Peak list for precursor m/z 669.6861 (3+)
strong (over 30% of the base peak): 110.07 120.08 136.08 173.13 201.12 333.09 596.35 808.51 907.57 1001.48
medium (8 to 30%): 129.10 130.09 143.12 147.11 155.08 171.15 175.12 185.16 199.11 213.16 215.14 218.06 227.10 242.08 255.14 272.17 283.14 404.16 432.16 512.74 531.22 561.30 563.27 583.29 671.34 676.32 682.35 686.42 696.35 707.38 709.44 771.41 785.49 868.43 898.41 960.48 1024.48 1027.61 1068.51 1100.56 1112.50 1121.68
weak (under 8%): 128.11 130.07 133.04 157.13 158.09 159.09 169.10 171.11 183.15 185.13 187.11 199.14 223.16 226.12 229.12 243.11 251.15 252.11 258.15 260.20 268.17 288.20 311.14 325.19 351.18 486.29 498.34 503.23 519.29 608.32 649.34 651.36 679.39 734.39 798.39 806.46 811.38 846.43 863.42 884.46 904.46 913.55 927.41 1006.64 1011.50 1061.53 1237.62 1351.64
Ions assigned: 175.12: y1, 676.32: y5, 1001.48: y8, 1100.56: y9, 1237.62: y10, 1351.64: y11, 201.12: b2, 158.09: y1-NH3, 173.13: a2, 258.15: int SGL, 351.18: int VNH, 110.07: Imm-H
ID: TVVSGLVNHVPLDQMQNR [fairly high]
PTMs: none | Formula: C85H143N27O27S | Theoretical neutral mass: 2006.0367 Da | Error: -0.1 ppm | Bonds covered: 7 of 17 | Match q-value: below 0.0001

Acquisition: Source species: Oryctolagus cuniculus. The proteins underwent trypsin digestion. Data acquired on Orbitrap Exploris 240.